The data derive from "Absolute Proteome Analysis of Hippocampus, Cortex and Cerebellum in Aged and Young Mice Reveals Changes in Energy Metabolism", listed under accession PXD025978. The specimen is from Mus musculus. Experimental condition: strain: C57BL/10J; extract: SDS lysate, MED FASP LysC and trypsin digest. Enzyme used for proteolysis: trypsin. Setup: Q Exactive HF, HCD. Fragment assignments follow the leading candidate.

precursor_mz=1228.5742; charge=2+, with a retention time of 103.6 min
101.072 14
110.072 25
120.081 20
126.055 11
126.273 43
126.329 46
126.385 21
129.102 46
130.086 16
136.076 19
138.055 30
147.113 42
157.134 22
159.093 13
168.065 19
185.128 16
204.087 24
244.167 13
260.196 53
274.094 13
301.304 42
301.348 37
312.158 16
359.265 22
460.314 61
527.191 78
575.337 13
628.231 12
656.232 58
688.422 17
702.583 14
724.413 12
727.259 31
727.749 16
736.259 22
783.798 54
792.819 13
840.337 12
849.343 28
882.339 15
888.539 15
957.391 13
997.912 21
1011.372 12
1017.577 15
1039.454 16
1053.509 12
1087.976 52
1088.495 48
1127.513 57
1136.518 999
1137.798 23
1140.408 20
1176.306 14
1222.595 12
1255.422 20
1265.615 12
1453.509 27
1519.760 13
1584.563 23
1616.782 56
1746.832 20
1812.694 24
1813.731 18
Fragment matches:
ion	m/z
y1-H2O	129.102
y1-NH3	130.086
y1	147.113
a2	157.134
b2	185.128
y2	260.196
y3	359.265
y4	460.314
int(PPGCGD)	527.191
y5	575.337
y6	688.422
y8	888.539
y9	1017.577
y19 2+	1039.454
y20 2+	1087.976
y21-H2O 2+	1127.513
y21 2+	1136.518
y13	1519.760
y14	1616.782
Likeliest peptide: AIPPGCGDEPEEEDESILDTVIK
Certainty: 99%
Modified residues: none
Molecular formula: C104H166N24O42S
Calculated monoisotopic mass: 2455.1312 Da
Precursor mass error: +1.1 ppm
Explained intensity: 61%